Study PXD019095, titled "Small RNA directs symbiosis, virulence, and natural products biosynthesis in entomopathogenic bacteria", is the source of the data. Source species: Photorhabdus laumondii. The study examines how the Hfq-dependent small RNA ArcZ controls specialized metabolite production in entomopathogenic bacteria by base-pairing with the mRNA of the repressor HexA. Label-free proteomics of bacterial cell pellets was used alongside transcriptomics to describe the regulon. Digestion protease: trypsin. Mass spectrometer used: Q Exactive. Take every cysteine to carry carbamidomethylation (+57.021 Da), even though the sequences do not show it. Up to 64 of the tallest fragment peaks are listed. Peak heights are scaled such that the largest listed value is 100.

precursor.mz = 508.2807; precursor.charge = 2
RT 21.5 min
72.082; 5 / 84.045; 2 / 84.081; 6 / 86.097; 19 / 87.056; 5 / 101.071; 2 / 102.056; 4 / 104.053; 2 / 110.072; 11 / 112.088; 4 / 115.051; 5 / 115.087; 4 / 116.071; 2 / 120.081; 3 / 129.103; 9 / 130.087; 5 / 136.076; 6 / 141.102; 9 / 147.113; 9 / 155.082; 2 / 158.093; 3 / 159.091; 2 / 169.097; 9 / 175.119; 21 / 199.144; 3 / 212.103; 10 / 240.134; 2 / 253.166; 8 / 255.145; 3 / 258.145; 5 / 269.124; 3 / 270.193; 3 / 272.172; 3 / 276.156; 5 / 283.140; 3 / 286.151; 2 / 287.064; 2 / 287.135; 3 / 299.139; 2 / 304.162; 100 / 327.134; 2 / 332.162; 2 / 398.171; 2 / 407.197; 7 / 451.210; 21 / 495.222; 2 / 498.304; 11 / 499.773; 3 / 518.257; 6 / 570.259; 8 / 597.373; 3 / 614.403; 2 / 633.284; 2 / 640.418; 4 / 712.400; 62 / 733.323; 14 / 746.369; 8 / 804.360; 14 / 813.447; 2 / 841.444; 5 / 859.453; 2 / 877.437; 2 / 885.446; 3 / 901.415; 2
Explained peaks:
72.082 immonium V
84.045 immonium E-18
86.097 immonium L/I
102.056 immonium E
112.088 immonium R-17
158.093 y1-17
175.119 y1
253.166 b2-17
270.193 b2
286.151 y2-18
287.135 y2-17
304.162 y2
498.304 b4
499.773 precursor-17^2
518.257 y4
597.373 b5
633.284 y5
712.400 b6
746.369 y6
813.447 a7
841.444 b7
885.446 y7-17
Candidates, best first:
1) IRLDVDER, firm, 99%
PTMs: none | Matched intensity: 56% | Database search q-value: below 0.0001 | From protein: Dihydroxy-acid dehydratase (ilvD, Q7MYJ5) | Location: 556-563 | Protein's organism: Photorhabdus laumondii | Neutral mass: 1014.547 Da | Order taken from the database: I1-R2